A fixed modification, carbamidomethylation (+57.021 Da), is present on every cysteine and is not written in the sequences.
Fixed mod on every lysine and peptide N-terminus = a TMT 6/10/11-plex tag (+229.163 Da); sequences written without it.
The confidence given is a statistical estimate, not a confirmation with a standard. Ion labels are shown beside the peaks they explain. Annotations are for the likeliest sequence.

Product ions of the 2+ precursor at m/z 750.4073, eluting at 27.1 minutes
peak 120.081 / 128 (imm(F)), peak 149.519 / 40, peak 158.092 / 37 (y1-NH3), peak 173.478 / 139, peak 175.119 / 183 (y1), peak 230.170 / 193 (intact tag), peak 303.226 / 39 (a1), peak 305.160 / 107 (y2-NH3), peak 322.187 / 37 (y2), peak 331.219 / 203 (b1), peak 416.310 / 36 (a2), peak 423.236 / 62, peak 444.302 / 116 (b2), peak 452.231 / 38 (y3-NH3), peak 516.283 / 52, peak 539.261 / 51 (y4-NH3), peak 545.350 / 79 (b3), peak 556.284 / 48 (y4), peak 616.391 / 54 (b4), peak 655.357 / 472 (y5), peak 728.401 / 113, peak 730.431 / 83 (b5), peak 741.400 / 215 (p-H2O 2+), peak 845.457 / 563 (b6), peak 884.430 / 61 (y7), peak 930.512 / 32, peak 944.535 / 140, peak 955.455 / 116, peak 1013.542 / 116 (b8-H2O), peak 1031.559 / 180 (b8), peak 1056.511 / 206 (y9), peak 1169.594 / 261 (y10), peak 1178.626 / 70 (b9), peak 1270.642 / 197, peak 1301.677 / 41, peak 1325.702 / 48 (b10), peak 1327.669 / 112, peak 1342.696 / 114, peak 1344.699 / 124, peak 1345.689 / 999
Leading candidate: TLTANDVSFFR [0.99]
Chemical formula: C65[13C]4H107N16[15N]O20
Calculated monoisotopic mass: 1498.7983 Da
Share of listed intensity explained: 61%
Backbone bonds with an ion: 10 of 10
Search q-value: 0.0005
Source protein: Pherophorin domain-containing protein (CHLRE_12g551552v5, A0A2K3D739)
Neutral mass: 1498.800 Da

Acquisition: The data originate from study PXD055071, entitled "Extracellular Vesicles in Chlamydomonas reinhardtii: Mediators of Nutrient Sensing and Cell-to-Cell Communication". Organism: Chlamydomonas reinhardtii. The sample: material: extracellular vesicles from culture medium. Proteins were subjected to digestion with trypsin. Instrument used: Orbitrap Fusion. Fragmentation used: HCD.